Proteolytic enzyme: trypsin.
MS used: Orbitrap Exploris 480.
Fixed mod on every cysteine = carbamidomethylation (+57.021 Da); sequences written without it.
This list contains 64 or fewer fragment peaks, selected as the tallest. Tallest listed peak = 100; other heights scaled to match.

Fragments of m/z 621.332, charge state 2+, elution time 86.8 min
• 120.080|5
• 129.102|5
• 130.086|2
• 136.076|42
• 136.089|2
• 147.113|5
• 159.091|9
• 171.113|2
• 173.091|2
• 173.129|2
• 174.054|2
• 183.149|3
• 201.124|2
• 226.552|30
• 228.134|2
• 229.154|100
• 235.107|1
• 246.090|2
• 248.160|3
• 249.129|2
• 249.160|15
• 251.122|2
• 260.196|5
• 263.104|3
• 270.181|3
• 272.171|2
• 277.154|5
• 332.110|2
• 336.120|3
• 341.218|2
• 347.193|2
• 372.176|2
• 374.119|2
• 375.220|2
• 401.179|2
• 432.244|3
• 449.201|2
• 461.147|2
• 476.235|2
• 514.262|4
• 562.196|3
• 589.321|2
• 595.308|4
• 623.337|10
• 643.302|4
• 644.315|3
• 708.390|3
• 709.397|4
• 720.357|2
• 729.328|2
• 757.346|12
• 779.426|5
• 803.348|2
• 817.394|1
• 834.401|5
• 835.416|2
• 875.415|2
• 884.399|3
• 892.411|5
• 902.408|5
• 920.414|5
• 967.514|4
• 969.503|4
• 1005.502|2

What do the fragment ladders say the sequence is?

Neutral precursor mass: 1240.649 Da, from m/z 621.332 at charge 2+.

With water plus a proton (19.018) as the starting point, the y ladder from the C-terminus reads:
y1 147.113: +128.095 = K
y2 260.196: +113.083 = L/I
y3 375.220: +115.024 = D
y4 432.244: +57.024 = G
y5 595.308: +163.064 = Y
y6 708.390: +113.082 = L/I
y7 779.426: +71.036 = A
Between the last y ion and the whole peptide (MH+): 462.23 = an unread stretch

Combined: (462.23 Da)ALYGDLK. These steps give only the mass of each gap. L stands for leucine or isoleucine, which have the same mass.

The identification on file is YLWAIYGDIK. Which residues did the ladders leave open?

462.23 Da is YLW, whose residues add up to 462.227.
Total: 1240.649 Da calculated, 1240.649 Da from the precursor.

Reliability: 0.99
Fragment annotation: 147.113 (y1+ +K) | 260.196 (y2+ +I) | 375.220 (y3+ +D) | 432.244 (y4+ +G) | 595.308 (y5+ +Y) | 708.390 (y6+ +I) | 779.426 (y7+ +A) | 277.154 (b2+ +YL) | 129.102 (y1-H2O+) | 130.086 (y1-NH3+) | 249.160 (a2+) | 336.120 (int YGD) | 449.201 (int IYGD) | 136.076 (Imm-Y) | 159.091 (Imm-W)